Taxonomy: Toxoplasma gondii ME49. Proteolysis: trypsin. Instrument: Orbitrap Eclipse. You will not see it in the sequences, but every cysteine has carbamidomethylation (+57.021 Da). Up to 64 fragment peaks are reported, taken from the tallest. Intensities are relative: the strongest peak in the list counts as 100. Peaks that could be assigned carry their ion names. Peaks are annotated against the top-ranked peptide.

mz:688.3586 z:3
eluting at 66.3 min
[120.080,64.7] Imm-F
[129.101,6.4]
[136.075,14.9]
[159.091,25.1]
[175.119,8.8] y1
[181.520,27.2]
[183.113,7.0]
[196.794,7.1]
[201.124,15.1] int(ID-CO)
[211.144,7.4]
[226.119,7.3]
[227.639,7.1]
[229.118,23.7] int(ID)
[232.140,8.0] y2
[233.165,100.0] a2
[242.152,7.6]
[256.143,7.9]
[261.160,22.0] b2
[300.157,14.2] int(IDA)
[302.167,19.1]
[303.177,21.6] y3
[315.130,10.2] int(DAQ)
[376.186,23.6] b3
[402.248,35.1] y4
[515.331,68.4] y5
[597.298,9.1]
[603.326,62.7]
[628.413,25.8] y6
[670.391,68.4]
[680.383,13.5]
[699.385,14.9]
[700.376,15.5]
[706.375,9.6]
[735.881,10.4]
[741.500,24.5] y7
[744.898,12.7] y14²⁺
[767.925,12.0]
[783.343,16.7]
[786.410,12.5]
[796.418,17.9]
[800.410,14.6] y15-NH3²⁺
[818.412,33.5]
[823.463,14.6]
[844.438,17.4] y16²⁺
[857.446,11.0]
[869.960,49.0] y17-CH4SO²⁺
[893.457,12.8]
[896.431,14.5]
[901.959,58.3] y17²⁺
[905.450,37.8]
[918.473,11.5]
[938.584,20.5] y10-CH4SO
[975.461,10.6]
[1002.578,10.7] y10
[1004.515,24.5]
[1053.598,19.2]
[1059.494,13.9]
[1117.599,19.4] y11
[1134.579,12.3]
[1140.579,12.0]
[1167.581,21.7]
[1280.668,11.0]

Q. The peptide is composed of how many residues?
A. 19 residues.

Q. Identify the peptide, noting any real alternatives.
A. FIDAQENKDGGM[Oxidation]LILVAGR
Certainty: 99%

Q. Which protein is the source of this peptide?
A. Nuclear transport factor 2 (Ntf2) domain-containing protein (TGME49_243960, S8GF98), residues 266 to 284.